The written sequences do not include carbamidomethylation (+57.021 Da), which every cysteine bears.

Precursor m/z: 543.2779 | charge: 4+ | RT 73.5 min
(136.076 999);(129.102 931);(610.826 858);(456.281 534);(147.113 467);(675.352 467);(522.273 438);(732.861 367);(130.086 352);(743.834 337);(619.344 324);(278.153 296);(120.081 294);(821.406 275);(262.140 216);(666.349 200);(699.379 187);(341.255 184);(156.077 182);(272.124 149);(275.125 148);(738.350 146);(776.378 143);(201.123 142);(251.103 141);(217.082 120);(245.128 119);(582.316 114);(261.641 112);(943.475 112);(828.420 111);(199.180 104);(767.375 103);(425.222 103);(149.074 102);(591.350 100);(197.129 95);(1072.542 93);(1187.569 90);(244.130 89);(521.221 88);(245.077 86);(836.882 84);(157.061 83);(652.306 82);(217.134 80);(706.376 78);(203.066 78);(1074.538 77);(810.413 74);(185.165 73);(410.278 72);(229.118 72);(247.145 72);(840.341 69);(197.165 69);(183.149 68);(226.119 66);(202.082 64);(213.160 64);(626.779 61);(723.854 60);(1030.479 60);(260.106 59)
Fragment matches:
m/z 120.08: imm F
m/z 129.10: y1-H2O
m/z 130.09: y1-NH3
m/z 136.08: imm Y
m/z 147.11: y1
m/z 185.17: VI-CO internal
m/z 201.12: LS internal
m/z 203.07: SD internal
m/z 213.16: VI internal
m/z 217.08: SE internal
m/z 217.13: PF-CO internal
m/z 229.12: ID internal
m/z 245.08: DE internal
m/z 245.13: PF internal
m/z 251.10: YS internal
m/z 261.64: y4++
m/z 278.15: y2
m/z 341.26: b3
m/z 425.22: y3
m/z 456.28: b4
m/z 522.27: y4
m/z 582.32: y10++
m/z 591.35: a5
m/z 610.83: y11++
m/z 619.34: b5
m/z 666.35: y12-H2O++
m/z 675.35: y12++
m/z 706.38: b6
m/z 723.85: y13-H2O++
m/z 732.86: y13++
m/z 738.35: y6
m/z 767.38: y14-H2O++
m/z 776.38: y14++
m/z 821.41: b7
Putative peptide: KVIDYSDEGGRVLSEPFMK
Match confidence: confident, 99%
Calculated monoisotopic mass: 2169.0776 Da; Precursor mass error: +2.2 ppm; Backbone bonds with an ion: 12 of 18; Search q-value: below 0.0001; Source protein: ATP-dependent helicase brm (LOC113492515, A0A7E5VBY5); Location: 1525-1543; Species: Trichoplusia ni; Observed mass: 2169.082 Da

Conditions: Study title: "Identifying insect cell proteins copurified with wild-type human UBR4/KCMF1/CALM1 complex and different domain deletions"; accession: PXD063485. Taxonomy: Trichoplusia ni. The sample: strain: High Five cells; material: purified recombinant human UBR4/KCMF1/CALM1 complex with copurified insect proteins; extract: HisTrap affinity and size-exclusion purification. Proteolysis: trypsin. Instrument: Orbitrap Exploris 480, HCD.